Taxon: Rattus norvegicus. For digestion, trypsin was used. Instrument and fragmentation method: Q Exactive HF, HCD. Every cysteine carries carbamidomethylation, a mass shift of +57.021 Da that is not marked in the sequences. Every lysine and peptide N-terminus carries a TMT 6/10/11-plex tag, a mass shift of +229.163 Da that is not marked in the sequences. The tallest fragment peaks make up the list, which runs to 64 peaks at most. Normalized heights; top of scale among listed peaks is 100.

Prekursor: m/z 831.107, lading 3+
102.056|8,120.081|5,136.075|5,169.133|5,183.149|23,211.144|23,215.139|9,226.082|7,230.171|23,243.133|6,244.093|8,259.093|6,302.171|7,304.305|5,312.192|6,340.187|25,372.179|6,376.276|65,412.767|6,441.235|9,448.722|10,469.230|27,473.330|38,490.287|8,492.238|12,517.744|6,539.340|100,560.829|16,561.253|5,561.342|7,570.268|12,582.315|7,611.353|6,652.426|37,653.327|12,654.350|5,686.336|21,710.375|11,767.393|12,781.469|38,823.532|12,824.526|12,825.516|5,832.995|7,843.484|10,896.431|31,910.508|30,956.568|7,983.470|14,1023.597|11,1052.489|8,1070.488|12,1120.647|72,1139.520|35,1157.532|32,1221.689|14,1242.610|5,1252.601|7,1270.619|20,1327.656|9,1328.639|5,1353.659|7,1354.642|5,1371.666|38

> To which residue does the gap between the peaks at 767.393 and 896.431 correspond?
The spacing comes out at 129.038. That corresponds to glutamate (E), residue mass 129.043.

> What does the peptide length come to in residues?
18 amino acid residues.

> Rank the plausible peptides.
PYYGGESSSITPLEELYK 99%

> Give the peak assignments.
539.340 y2
1120.647 y7
376.276 y1
781.469 y4
1371.666 b11
652.426 y3
1139.520 b9-18
1157.532 b9
896.431 b6
910.508 y5
469.230 int. PLEE
340.187 int. PLE
183.149 int. PL-28
211.144 int. PL
230.171 intact tag
1270.619 b10
560.829 y7^2+
1221.689 y8
983.470 b7
1070.488 b8
767.393 b5
710.375 b4
1023.597 y6
215.139 int. IT
441.235 int. TPLE
102.056 imm E
490.287 b2
1052.489 b8-18
244.093 int. GGE
302.171 int. SIT
582.315 int. PLEEL
1252.601 b10-18
1353.659 b11-18
226.082 int. GGE-18
259.093 int. EE
312.192 int. ITP
611.353 y8^2+
243.133 int. LE
372.179 int. LEE
136.075 imm Y

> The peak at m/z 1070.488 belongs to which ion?
The annotation at m/z 1070.488 is b8, which stands for the first 8 residues (PYYGGESS), charge 1+.

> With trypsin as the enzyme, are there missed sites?
Count: 0.

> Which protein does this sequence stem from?
Rab GDP dissociation inhibitor alpha (Gdi1, P50398), residues 37 to 54.